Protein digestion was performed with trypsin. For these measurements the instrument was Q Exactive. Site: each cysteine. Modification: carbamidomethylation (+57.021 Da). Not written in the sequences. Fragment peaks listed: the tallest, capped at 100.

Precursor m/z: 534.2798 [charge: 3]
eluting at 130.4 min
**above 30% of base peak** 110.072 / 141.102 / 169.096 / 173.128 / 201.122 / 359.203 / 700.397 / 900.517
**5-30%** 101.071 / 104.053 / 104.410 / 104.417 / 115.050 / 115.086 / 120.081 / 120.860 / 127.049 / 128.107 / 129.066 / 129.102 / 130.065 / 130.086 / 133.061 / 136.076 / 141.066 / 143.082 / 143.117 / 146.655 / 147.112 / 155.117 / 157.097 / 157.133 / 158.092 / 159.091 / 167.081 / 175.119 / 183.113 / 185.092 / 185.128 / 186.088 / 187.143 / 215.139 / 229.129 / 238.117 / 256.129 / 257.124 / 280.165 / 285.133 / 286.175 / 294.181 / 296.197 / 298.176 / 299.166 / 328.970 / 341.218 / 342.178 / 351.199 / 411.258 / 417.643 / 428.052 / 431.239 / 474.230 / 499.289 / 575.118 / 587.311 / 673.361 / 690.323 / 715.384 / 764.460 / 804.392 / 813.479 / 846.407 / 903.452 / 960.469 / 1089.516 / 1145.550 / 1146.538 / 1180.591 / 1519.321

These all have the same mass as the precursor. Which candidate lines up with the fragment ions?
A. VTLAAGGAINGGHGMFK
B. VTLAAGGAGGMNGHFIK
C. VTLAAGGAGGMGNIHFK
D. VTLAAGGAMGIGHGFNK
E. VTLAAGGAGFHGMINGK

Answer: C (VTLAAGGAGGMGNIHFK). How many b and y ions does each candidate match? 5 for A, 6 for B, 8 for C, 4 for D and 5 for E.

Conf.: 0.99
Fragment annotation:
104.053 M immonium
110.072 H immonium
120.081 F immonium
129.102 y1-H2O
130.086 y1-NH3
147.112 y1
173.128 a2
183.113 b2-H2O
186.088 int AGG
201.122 b2
257.124 int AAGG
286.175 int TLA
294.181 y2
296.197 b3-H2O
431.239 y3
715.384 y6
903.452 y8
960.469 y9
1145.550 y12